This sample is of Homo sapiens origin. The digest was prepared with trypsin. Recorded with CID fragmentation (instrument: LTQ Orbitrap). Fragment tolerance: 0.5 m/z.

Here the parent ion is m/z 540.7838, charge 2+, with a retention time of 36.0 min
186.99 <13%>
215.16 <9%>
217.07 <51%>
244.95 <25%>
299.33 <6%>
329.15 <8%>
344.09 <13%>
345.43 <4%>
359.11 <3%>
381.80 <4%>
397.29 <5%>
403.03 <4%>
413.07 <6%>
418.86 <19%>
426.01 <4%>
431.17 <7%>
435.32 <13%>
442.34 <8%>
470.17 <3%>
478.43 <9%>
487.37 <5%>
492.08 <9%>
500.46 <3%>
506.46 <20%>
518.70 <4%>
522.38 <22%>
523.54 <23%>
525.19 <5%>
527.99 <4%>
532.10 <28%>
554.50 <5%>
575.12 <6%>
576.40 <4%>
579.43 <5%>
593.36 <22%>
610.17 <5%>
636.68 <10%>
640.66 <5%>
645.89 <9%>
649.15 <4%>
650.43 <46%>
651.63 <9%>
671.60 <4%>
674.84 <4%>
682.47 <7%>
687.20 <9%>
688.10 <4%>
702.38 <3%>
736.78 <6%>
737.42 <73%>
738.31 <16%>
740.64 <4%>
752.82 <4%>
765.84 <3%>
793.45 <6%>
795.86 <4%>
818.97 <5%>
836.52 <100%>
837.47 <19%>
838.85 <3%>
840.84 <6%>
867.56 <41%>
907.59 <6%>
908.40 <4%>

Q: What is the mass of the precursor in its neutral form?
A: From (m/z − 1.00728) × 2 we get 1079.553 Da.

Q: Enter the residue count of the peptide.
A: Its length is 10 residues.

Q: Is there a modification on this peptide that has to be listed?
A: Yes, the peptide carries oxidation on M9.

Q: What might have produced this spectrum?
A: MIVSGSAIM[Oxidation]R (almost certain, 99%)

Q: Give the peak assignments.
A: y(8) = 836.52; y(7) = 737.42; a(2) = 217.07; y(6) = 650.43; precursor-H2O++ = 532.10; y(5) = 593.36; y(4) = 506.46; y(8)++ = 418.86; y(8) M+1 = 837.47; y(7) M+1 = 738.31; y(3) = 435.32; y(6) M+1 = 651.63; y(5)-NH3 = 576.40

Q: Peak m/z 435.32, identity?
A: The peak at m/z 435.32 comes from y(3), that is, the last 3 residues (IMR), charge 1+.